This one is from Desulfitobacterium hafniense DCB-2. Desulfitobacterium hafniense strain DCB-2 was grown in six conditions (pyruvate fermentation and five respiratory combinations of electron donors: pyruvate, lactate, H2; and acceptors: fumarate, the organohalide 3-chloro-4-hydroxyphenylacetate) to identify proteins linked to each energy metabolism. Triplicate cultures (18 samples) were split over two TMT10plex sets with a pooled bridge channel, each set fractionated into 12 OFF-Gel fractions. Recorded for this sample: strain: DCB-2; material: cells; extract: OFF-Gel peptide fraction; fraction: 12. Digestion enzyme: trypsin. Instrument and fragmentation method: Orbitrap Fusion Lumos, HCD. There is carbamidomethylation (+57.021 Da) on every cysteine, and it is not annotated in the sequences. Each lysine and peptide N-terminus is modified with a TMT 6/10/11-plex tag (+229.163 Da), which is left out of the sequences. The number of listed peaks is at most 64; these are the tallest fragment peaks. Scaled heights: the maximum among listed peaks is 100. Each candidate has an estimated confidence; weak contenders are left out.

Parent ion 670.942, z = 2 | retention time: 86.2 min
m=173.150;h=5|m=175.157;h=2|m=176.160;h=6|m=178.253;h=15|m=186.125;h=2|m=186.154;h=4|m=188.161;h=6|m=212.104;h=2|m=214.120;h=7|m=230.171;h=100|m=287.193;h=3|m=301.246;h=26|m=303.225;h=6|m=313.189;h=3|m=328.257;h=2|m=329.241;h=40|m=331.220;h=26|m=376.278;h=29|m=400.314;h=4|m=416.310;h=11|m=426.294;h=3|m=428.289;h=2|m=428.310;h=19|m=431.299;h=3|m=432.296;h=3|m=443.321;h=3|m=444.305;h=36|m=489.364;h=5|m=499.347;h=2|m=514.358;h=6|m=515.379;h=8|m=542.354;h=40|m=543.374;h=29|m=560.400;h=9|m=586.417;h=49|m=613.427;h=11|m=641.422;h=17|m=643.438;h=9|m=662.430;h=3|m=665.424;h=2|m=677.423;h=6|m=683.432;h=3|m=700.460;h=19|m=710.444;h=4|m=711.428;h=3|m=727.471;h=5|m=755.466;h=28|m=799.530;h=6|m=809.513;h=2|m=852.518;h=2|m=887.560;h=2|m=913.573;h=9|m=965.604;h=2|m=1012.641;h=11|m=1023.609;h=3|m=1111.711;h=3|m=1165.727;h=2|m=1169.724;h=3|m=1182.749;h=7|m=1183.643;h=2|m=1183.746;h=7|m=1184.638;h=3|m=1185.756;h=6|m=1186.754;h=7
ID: VVNVNPLK
Confidence in the match: very strong
Bond coverage: 7 of 7
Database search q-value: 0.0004
Protein: DUF2577 domain-containing protein (Dhaf_4810, B8FZ53)
Neutral mass: 1339.869 Da
What each peak is: 376.278 is y1, 489.364 is y2, 586.417 is y3, 700.460 is y4, 799.530 is y5, 913.573 is y6, 1012.641 is y7, 329.241 is b1, 428.310 is b2, 542.354 is b3, 641.422 is b4, 755.466 is b5, 852.518 is b6, 965.604 is b7, 683.432 is y4-NH3, 301.246 is a1, 400.314 is a2, 514.358 is a3, 613.427 is a4, 727.471 is a5, 662.430 is precursor-NH3(2+), 186.125 is int VN-CO, 212.104 is int NP, 214.120 is int VN, 313.189 is int VNV, 230.171 is whole tag